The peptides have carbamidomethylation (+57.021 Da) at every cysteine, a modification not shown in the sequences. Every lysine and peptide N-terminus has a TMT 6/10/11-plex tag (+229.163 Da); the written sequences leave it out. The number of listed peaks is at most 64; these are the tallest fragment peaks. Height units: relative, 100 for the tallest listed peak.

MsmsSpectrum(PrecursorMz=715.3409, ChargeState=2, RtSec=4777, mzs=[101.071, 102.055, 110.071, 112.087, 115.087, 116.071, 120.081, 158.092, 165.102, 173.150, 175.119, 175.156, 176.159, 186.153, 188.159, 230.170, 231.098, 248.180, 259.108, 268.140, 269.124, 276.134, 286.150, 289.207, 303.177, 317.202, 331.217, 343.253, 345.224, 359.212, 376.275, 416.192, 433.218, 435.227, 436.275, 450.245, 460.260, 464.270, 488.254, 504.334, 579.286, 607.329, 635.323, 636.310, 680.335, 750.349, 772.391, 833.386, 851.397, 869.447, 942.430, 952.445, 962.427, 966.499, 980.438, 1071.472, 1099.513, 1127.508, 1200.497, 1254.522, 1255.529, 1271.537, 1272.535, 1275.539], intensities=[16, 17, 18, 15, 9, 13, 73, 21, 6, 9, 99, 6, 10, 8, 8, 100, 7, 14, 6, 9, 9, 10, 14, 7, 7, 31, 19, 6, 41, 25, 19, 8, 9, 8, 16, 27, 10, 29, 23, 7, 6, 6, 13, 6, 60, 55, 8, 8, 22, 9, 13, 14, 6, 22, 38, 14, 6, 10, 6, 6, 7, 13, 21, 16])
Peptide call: EEFDTEFQR - 99%
Modifications: only the fixed ones
Molecular formula: C60[13C]4H93N14[15N]O22
Calculated mass: 1428.6724 Da
Error: -3.6 ppm
Share of listed intensity explained: 65%
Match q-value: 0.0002
Protein match: Protein adenylyltransferase SelO, mitochondrial (Selenoo, Q9DBC0)
Position in protein: 411-419
Organism: Mus musculus
Order taken from the database: none
Fragment annotation: imm Q (101.071) | imm E (102.055) | imm R-NH3 (112.087) | imm F (120.081) | y1-NH3 (158.092) | y1 (175.119) | whole tag (230.170) | TE internal (231.098) | FQ internal (276.134) | y2-NH3 (286.150) | y2 (303.177) | a1 (331.217) | b1 (359.212) | y3-NH3 (433.218) | y3 (450.245) | a2 (460.260) | b2 (488.254) | y4 (579.286) | a3 (607.329) | b3 (635.323) | y5 (680.335) | b4 (750.349) | b5-H2O (833.386) | b5 (851.397) | y7 (942.430) | a6 (952.445) | b6-H2O (962.427) | b6 (980.438) | y8 (1071.472) | a7 (1099.513) | b7 (1127.508)

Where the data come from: The analysed material came from Mus musculus. Sample conditions: material: primary lung fibroblasts; tmt channels: control, hypoosmotic, hyperosmotic, low temperature, high temperature (duplicates) mixed in one run. The proteins underwent trypsin digestion. Mass spectrometer: Q Exactive. Fragmentation method: HCD.